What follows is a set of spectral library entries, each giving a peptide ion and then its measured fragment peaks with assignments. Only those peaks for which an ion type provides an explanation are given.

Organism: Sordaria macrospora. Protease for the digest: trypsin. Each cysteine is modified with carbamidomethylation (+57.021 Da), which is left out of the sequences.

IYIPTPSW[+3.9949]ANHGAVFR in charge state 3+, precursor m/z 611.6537
136.076	32	Y immonium
171.113	15	int. AV
175.119	7	y1
181.097	5	int. PT-H2O
183.149	2	int. IP-CO
185.093	3	int. PS
199.108	13	int. PT
211.144	2	int. IP
249.159	86	a2
277.154	69	b2
375.166	3	int. PSW[+3.9949]
549.315	15	y5
686.373	12	y6
722.360	5	y13^2
800.415	15	y7
854.434	2	y8-NH3
871.449	19	y8
1061.519	12	y9
1148.560	10	y10
1245.612	100	y11
Match confidence: 90%

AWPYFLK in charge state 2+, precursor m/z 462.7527
70.066	20	P immonium
84.081	2	K-NH3 immonium
86.097	6	L/I immonium
120.081	5	F immonium
129.102	10	y1-H2O
130.087	4	y1-NH3
147.113	18	y1
230.129	92	a2
233.128	25	int. PY-CO
242.185	2	y2-H2O
258.123	59	b2
260.197	16	y2
261.123	72	int. PY
311.139	6	int. YF
334.195	29	y5^2
407.265	38	y3
408.191	80	int. PYF
521.274	13	int. PYFL
570.329	17	y4
667.382	100	y5
Match confidence: 99%

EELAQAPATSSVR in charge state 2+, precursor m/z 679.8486
101.070	5	Q immonium
102.055	4	a1
157.133	3	int. LA-CO
175.119	9	y1
185.129	7	int. LA
200.103	7	int. AQ
231.097	7	a2
241.081	7	b2-H2O
259.092	26	b2
271.138	2	int. AQA
313.187	7	int. LAQ
314.171	4	int. ELA
354.166	22	b3-H2O
359.197	5	y7^2
372.176	10	b3
425.203	11	b4-H2O
443.210	4	b4
448.252	2	y4
549.297	3	y5
624.298	4	b6-H2O
717.388	100	y7
788.426	53	y8
899.457	7	y9-NH3
916.484	31	y9
987.522	28	y10
1100.597	6	y11
Match confidence: 99%

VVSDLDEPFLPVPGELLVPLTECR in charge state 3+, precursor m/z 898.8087
197.128	1	int. PV
211.144	1	int. LP
245.128	2	int. PF
284.124	21	int. PGE
335.149	4	y2
358.212	3	int. PFL
397.208	15	int. PGEL
401.202	1	b4
480.243	2	int. PVPGE
510.290	9	int. PGELL
554.333	5	int. PFLPV
565.240	3	y4
593.327	2	int. PVPGEL
609.362	8	int. PGELLV
629.302	1	b6
678.317	1	y5
758.360	8	b7
775.375	100	y6
874.445	28	y7
987.531	19	y8
1002.466	6	b9
1100.597	3	y9
1115.559	15	b10
1286.677	1	y11
1311.679	11	b12
1383.730	27	y12
1579.842	3	y14
Match confidence: 99%